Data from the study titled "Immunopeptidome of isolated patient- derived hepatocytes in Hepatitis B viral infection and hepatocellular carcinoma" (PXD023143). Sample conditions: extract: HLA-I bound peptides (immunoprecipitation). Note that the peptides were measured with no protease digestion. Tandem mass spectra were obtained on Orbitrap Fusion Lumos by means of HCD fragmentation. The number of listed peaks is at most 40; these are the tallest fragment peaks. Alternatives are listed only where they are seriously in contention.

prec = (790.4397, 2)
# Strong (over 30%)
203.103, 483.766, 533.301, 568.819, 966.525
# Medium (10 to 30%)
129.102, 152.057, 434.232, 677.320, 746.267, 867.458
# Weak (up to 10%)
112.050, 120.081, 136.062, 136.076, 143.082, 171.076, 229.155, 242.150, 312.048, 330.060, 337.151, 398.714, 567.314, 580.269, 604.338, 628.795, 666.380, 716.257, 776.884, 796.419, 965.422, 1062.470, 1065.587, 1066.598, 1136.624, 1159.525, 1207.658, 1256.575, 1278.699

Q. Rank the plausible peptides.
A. (ac)-AASKPVEAAVVAAAVPS
Reliability: 0.99

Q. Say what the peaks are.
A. int. AA (143.08), y2 (203.10), int. AAV (242.15), b8^2 (398.71), b9^2 (434.23), b10^2 (483.77), b11^2 (533.30), int. PVEAAV (567.31), b12^2 (568.82), b13^2 (604.34), b8 (796.42), b9 (867.46), b10 (966.53), b11 (1065.59), b12 (1136.62), b13 (1207.66), b14 (1278.70)

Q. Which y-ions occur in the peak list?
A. y2.

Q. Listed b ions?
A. b8, b9, b10, b11, b12, b13 and b14.

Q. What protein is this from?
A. Mitochondrial import receptor subunit TOM70 (TOMM70, O94826), residues 2 to 18.